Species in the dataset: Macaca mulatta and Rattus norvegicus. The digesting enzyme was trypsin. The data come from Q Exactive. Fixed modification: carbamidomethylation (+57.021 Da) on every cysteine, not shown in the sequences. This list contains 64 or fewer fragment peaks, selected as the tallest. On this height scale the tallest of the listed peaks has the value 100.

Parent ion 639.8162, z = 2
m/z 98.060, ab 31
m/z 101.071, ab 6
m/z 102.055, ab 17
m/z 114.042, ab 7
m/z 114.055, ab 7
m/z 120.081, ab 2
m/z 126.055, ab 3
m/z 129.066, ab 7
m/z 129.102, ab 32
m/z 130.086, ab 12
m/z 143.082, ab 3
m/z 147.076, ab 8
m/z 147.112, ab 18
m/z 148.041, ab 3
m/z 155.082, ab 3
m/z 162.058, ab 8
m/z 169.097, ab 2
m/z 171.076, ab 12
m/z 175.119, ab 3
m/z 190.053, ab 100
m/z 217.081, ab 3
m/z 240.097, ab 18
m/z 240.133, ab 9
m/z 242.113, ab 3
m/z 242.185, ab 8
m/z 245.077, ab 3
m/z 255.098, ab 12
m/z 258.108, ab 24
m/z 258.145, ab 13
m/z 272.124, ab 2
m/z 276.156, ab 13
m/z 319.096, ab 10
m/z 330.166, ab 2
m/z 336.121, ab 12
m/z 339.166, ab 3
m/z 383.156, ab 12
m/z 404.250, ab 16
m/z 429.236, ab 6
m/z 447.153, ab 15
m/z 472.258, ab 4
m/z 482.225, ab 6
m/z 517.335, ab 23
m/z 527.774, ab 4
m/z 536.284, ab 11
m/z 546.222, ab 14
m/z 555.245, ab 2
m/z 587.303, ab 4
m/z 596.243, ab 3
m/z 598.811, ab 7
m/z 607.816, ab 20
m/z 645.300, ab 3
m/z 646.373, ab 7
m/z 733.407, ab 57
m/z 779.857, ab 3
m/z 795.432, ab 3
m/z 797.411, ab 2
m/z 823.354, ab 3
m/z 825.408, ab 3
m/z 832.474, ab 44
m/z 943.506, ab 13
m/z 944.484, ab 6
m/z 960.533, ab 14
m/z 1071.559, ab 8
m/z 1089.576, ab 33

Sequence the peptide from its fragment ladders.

The precursor at m/z 639.8162 with charge 2+ has a neutral mass of 1277.618 Da.

From the C-terminus, the y series, with water plus one proton (19.018) as its origin:
y1 147.112: +128.094 = K
y2 276.156: +129.044 = E
y3 404.250: +128.094 = K
y4 517.335: +113.085 = L/I
y5 646.373: +129.038 = E
y6 733.407: +87.034 = S
y7 832.474: +99.067 = V
y8 960.533: +128.059 = Q
y9 1089.576: +129.043 = E
Mass difference, last y ion to MH+: 189.05 = M(+15.99) with the terminal +42.01

Stepping through the b ions from the N-terminus, beginning from a proton (1.007):
b1 190.053: +189.046 = M(+15.99) with the terminal +42.01
b2 319.096: +129.043 = E
b3 447.153: +128.057 = Q
b4 546.222: +99.069 = V

The peptide that matches is [+42.0106]-M[+15.9949]EQVSELKEK, with a calculated mass of 1277.617 Da. Note that the steps do not separate L from I.

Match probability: 99%
Peak annotations:
190.053 b(1)
733.407 y(6)
832.474 y(7)
1089.576 y(9)
129.102 y(1)-H2O
258.108 internal-EQ
517.335 y(4)
607.816 precursor-CH4SO 2+
147.112 y(1)
240.097 internal-EQ-H2O
102.055 immonium E
404.250 y(3)
447.153 b(3)
960.533 y(8)
546.222 b(4)
276.156 y(2)
943.506 y(8)-NH3
258.145 y(2)-H2O
383.156 b(3)-CH4SO
255.098 b(2)-CH4SO
130.086 y(1)-NH3
536.284 y(9)-H2O 2+
319.096 b(2)
1071.559 y(9)-H2O
242.185 internal-LK
162.058 a(1)
646.373 y(5)
482.225 b(4)-CH4SO
429.236 internal-VSEL
101.071 immonium Q
472.258 y(8)-NH3 2+
217.081 internal-SE
330.166 internal-SEL